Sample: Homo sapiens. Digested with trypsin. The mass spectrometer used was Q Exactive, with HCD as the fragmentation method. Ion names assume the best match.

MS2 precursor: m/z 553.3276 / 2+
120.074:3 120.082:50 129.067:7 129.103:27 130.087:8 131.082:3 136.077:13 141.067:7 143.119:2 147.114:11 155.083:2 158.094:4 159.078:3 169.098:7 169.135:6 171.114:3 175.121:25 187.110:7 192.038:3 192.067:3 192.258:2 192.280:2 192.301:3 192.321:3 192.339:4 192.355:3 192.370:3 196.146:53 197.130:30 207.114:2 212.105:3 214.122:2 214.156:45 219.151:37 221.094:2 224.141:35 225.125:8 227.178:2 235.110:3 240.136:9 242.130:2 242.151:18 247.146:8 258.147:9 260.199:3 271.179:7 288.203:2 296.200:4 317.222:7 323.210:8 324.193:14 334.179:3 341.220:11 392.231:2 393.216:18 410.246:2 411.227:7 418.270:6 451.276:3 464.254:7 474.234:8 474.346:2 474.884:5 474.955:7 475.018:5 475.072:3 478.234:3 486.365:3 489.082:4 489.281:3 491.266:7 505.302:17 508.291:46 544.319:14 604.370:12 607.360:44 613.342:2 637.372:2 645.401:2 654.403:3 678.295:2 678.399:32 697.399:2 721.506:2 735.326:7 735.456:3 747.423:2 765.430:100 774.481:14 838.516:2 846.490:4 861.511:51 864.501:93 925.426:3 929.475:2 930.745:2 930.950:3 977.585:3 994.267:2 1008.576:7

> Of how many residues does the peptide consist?
Residues: 10.

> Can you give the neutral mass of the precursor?
Neutral mass = 2 × (m/z − 1.00728) = 1104.641 Da.

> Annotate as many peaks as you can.
* 765.430 = y7
* 864.501 = y8
* 508.291 = y4
* 214.156 = a2
* 607.360 = y5
* 224.141 = b2-H2O
* 678.399 = y6
* 175.121 = y1
* 242.151 = b2
* 544.319 = p-H2O++
* 324.193 = b3-NH3
* 136.077 = imm Y
* 341.220 = b3
* 240.136 = int VSA-H2O
* 258.147 = int VSA
* 225.125 = b2-NH3
* 323.210 = b3-H2O
* 169.098 = int VS-H2O
* 271.179 = y2-NH3
* 411.227 = b4-NH3
* 141.067 = int SA-H2O
* 491.266 = y4-NH3
* 187.110 = int VS
* 846.490 = y8-H2O
* 158.094 = y1-NH3
* 159.078 = int SA
* 334.179 = int GYL
* 171.114 = int AV
* 131.082 = int SA-CO
* 977.585 = y9
* 747.423 = y7-H2O
* 143.119 = int AV-CO
* 288.203 = y2
* 410.246 = b4-H2O
* 637.372 = b7-H2O
* 221.094 = int GY

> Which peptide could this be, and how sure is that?
QLVSAVGYLR
Probability correct: 99%

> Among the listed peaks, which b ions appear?
b2 and b3.

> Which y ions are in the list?
y1, y2, y4, y5, y6, y7, y8 and y9.

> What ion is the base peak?
The signal at m/z 765.430 is annotated y7: the last 7 residues (SAVGYLR), charge 1+.